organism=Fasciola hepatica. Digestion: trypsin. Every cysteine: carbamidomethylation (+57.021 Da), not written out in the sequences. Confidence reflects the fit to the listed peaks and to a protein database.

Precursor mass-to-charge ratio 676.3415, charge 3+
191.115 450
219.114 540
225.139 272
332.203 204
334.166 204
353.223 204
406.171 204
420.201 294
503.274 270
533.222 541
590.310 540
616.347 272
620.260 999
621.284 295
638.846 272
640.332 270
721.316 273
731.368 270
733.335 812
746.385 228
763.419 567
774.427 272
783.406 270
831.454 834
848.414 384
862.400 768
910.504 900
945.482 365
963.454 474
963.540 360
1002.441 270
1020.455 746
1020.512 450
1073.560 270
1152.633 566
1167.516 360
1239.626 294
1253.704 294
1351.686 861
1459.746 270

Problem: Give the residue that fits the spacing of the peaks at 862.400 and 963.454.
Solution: The separation is 101.054, consistent with threonine (T) at residue mass 101.048.

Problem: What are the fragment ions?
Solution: {"y(4)": 533.222, "y(5)": 620.260, "y(6)": 733.335, "y(7)": 862.400, "y(8)": 963.454, "y(9)": 1020.455, "y(10)": 1167.516, "y(15)++": 848.414, "b(2)": 219.114, "b(3)": 332.203, "y(9)-H2O": 1002.441, "a(2)": 191.115, "internal NSFG": 406.171}

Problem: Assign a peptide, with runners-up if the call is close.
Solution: AFIITINSFGTELSNEDR (prob. 99%)

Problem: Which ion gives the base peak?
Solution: m/z 620.260 is y(5): the last 5 residues (SNEDR), charge 1+.

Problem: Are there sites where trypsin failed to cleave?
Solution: No missed sites.